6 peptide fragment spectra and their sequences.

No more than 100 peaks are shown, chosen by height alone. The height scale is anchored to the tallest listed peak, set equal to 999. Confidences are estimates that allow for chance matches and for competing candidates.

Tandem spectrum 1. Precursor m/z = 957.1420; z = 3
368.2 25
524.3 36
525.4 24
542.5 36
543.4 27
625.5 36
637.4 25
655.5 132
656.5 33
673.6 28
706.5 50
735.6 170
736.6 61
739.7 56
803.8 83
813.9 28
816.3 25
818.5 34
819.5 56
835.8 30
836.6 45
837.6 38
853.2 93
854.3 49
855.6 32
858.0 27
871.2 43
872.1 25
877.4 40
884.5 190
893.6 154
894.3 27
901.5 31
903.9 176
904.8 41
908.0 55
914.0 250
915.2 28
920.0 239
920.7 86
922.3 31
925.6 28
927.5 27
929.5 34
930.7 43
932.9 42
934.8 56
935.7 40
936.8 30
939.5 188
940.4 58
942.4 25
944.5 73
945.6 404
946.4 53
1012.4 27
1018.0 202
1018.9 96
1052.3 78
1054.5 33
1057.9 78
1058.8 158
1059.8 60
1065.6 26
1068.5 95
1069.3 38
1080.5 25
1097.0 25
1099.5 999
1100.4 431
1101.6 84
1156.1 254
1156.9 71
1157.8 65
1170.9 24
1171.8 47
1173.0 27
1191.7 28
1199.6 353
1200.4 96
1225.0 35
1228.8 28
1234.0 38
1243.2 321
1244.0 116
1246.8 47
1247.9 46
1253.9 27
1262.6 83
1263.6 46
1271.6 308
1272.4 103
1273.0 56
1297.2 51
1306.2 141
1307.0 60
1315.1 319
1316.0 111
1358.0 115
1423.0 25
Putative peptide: (ac)-AQSGSSIYDLTVQDIDGKDVPLSQYK
How sure: near certain, 99%
Close rivals: nothing close
Modifications: acetylation on the N-terminus
Precursor neutral mass: 2868.404 Da
Peak annotations:
  735.6 y6
  736.6 y6 iso1
  803.8 y14++
  853.2 y15++
  903.9 y16++
  1018.0 y18++
  1068.5 b20++
  1099.5 y19++
  1199.6 y21++
  1271.6 y23++ or b24-H2O++
  1315.1 y24++

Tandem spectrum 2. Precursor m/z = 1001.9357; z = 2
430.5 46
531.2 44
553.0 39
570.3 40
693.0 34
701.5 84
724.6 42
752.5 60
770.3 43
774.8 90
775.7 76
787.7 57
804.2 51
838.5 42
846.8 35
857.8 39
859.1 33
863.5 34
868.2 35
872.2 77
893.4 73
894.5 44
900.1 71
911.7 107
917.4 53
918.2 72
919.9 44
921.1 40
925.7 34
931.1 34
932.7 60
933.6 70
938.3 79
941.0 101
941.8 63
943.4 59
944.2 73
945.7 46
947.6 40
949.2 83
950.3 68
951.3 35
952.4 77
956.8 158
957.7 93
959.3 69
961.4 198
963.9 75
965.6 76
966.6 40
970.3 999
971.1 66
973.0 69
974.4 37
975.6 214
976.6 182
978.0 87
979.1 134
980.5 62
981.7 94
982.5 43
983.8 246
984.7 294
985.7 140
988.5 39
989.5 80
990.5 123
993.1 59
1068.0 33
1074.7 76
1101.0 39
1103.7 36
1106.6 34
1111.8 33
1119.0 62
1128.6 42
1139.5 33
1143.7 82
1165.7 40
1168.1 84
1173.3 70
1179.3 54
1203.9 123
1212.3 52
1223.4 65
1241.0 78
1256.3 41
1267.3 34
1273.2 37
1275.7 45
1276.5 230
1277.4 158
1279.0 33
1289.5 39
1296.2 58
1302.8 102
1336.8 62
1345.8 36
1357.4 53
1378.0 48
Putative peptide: (pyro)-QNGM(ox)SALVEVHNGTEM(ox)DR
How sure: very likely, 90%
Close rivals: nothing close
Modifications: cyclisation to pyroglutamate on the N-terminus, oxidation on M4 and oxidation on M16
Precursor neutral mass: 2001.857 Da
Peak annotations:
  570.3 b6-H2O
  701.5 b7
  724.6 y6
  838.5 y7
  911.7 b9-H2O
  975.6 y8
  1074.7 y9
  1165.7 b11
  1203.9 y10
  1302.8 y11
  1336.8 b13

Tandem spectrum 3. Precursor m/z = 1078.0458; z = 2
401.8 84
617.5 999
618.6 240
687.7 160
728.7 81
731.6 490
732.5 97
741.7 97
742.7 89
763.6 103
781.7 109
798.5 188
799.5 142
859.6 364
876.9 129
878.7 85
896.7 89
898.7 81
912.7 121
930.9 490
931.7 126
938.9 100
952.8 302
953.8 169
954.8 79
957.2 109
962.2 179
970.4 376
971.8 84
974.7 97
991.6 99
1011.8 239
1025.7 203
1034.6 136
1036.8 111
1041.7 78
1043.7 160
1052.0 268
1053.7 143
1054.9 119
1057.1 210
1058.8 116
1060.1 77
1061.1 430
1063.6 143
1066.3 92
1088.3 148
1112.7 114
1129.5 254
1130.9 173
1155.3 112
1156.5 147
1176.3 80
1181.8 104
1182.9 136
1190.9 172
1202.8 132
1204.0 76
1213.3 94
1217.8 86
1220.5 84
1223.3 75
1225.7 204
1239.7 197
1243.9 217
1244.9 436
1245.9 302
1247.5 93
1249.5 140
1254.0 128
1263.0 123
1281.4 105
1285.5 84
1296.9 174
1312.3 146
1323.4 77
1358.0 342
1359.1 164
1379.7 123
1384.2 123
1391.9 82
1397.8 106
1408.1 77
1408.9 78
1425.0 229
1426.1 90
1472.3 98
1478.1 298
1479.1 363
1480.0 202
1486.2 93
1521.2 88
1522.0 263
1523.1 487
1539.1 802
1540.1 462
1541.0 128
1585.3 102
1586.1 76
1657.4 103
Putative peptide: TDPDAANLINSLAQNPPTFR
How sure: near certain, 99%
Close rivals: nothing close
Modifications: none
Precursor neutral mass: 2154.077 Da
Peak annotations:
  617.5 y5
  618.6 y5 iso1
  731.6 y6
  732.5 y6 iso1
  798.5 b8
  859.6 y7
  912.7 y8-H2O or y17-H2O++
  930.9 y8
  970.4 y18++
  1025.7 b10
  1043.7 y9
  1112.7 b11
  1130.9 y10
  1225.7 b12
  1244.9 y11
  1245.9 y11 iso1
  1296.9 b13
  1358.0 y12
  1359.1 y12 iso1
  1408.1 b14-NH3
  1408.9 b14-NH3 iso1
  1425.0 b14
  1426.1 b14 iso1
  1522.0 b15-NH3
  1539.1 b15
  1540.1 b15 iso1

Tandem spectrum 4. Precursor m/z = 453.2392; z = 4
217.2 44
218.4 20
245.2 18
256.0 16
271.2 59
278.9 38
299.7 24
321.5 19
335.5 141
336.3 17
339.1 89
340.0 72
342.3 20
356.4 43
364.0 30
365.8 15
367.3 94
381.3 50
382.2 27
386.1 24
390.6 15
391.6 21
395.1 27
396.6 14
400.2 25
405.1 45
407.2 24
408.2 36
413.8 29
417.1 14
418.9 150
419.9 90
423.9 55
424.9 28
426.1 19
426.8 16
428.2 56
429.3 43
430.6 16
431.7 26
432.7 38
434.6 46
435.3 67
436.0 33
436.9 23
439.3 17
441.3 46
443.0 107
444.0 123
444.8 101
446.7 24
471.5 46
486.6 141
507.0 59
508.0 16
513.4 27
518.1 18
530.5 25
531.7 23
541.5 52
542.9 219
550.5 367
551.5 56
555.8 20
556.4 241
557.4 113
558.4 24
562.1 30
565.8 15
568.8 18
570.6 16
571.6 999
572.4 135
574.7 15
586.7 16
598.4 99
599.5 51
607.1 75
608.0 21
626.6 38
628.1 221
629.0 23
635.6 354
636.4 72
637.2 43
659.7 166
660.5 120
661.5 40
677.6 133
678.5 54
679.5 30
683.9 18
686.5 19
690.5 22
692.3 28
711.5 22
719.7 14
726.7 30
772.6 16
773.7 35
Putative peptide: KAGAEVIGISADTPESHK
How sure: very likely, 90%
Close rivals: nothing close
Modifications: none
Precursor neutral mass: 1808.928 Da
Peak annotations:
  335.5 b7++
  418.9 y12+++
  443.0 y8++
  486.6 y9++
  542.9 y10++
  556.4 b6
  557.4 b6 iso1
  571.6 y11++
  598.4 b13-H2O++
  628.1 y12++
  677.6 y13++

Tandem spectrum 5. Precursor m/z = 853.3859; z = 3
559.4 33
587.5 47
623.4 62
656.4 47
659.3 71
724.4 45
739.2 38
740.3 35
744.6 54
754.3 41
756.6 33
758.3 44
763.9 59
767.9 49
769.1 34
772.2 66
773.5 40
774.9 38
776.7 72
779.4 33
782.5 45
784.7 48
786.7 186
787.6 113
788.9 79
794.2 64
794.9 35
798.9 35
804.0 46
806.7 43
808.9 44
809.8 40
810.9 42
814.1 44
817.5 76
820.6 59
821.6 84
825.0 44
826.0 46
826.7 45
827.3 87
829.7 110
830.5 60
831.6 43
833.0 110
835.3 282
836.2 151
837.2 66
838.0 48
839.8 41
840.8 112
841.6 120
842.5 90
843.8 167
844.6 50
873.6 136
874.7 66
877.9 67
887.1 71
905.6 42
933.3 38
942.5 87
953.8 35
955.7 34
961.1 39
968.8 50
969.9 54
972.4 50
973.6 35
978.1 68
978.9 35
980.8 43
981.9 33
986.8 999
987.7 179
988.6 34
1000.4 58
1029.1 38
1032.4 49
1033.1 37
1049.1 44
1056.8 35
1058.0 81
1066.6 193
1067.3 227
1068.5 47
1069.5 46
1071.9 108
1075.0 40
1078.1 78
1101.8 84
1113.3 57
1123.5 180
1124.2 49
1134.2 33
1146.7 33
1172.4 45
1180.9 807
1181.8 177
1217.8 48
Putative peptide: VVDLC(cam)PGC(cam)HANSFDLSYEAFTR
How sure: near certain, 99%
Close rivals: nothing close
Modifications: carbamidomethylation on C5 and carbamidomethylation on C8
Precursor neutral mass: 2557.136 Da
Peak annotations:
  587.5 b5
  786.7 y6
  787.6 y6 iso1
  829.7 y14++
  843.8 b15++
  873.6 y7
  874.7 y7 iso1
  986.8 y8 or y17++
  1066.6 y18++
  1101.8 y9
  1180.9 y20++

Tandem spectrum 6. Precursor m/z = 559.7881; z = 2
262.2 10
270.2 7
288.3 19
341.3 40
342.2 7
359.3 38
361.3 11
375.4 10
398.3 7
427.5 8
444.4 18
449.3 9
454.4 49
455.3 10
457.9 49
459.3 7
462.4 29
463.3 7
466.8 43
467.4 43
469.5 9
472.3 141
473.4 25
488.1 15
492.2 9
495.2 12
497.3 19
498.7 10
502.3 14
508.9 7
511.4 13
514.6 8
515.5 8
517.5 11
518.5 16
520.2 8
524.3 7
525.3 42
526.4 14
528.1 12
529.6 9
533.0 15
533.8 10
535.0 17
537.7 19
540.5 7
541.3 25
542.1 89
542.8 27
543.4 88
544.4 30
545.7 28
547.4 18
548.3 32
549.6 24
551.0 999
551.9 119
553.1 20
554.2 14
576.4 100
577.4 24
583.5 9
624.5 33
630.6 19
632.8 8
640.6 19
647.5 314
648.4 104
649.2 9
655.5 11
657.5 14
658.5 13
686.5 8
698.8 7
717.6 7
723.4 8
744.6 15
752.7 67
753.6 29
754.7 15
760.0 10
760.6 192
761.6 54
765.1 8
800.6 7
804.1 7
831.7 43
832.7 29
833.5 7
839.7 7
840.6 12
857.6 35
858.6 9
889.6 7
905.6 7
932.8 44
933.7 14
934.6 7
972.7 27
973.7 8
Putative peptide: ADTAIANSLDK
How sure: near certain, 99%
Close rivals: nothing close
Modifications: none
Precursor neutral mass: 1117.562 Da
Peak annotations:
  341.3 b4-H2O
  359.3 b4
  454.4 b5-H2O
  455.3 b5-H2O iso1
  462.4 y4
  463.3 y4 iso1
  466.8 y9++
  472.3 b5
  473.4 b5 iso1
  543.4 b6
  544.4 b6 iso1
  551.0 parent-H2O++
  576.4 y5
  577.4 y5 iso1
  647.5 y6
  648.4 y6 iso1
  760.6 y7
  761.6 y7 iso1
  831.7 y8
  832.7 y8 iso1
  857.6 b9
  858.6 b9 iso1
  972.7 b10
  973.7 b10 iso1

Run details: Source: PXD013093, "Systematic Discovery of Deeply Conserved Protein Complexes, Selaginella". Organism of origin: Selaginella moellendorffii. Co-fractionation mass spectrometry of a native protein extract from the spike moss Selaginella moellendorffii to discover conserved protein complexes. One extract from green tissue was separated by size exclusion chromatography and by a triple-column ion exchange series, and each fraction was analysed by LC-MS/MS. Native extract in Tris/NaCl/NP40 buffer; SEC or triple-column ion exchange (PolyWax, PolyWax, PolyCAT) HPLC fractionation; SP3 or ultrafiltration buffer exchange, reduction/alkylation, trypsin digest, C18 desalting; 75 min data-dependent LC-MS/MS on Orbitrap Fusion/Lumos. Cleavage enzyme: trypsin. Instrument: Orbitrap Fusion Lumos. The fragment scans are low resolution (about ±0.5 m/z).